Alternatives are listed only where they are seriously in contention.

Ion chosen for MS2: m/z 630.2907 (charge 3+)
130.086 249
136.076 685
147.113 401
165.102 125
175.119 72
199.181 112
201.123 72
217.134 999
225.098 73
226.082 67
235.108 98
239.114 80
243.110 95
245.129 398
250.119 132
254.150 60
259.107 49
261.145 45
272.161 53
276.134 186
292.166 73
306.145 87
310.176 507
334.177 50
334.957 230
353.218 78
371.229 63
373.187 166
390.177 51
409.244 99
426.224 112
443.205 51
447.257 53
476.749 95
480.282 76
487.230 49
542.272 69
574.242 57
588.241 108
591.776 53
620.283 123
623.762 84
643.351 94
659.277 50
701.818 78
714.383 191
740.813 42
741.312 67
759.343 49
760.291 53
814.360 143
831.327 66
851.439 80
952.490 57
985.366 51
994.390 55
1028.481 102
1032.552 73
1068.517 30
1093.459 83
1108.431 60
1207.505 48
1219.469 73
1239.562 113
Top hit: PFQNYGDDTHAYAVYK
Match probability: 99%
Formula: C87H117N21O27
Theoretical neutral mass: 1887.8428 Da
From protein: ABC transporter, solute-binding protein (msmE, C7G6G6)
Measured neutral mass: 1887.850 Da
Peptide ends: one end was not made by the enzyme
Ions assigned: 130.086 [y1-NH3+], 136.076 [imm. Y], 147.113 [y1+], 217.134 [a2+], 235.108 [int(AY)], 239.114 [int(TH)], 243.110 [int(QN)], 245.129 [b2+], 276.134 [int(FQ)], 292.166 [y2-H2O+], 306.145 [int(AYA)], 310.176 [y2+], 334.177 [int(YAV)], 373.187 [b3+], 390.177 [int(FQN)], 409.244 [y3+], 426.224 [y7++], 443.205 [int(HAYA)], 476.749 [y8++], 480.282 [y4+], 487.230 [b4+], 588.241 [b10++], 591.776 [y10++], 620.283 [y11++], 623.762 [b11++], 643.351 [y5+], 701.818 [y12++], 714.383 [y6+], 740.813 [b13++], 741.312 [b13++ 13C], 814.360 [y14-NH3++], 851.439 [y7+], 952.490 [y8+], 1239.562 [y11+]

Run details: Organism of origin: Roseburia intestinalis L1-82. Sample details: strain: L1-82; genome: PRJNA30005; medium: YCFA with 0.5% acetylated galactoglucomannan; time: mid-exponential phase. Proteins were subjected to digestion with trypsin. Data were collected with HCD fragmentation on Q Exactive.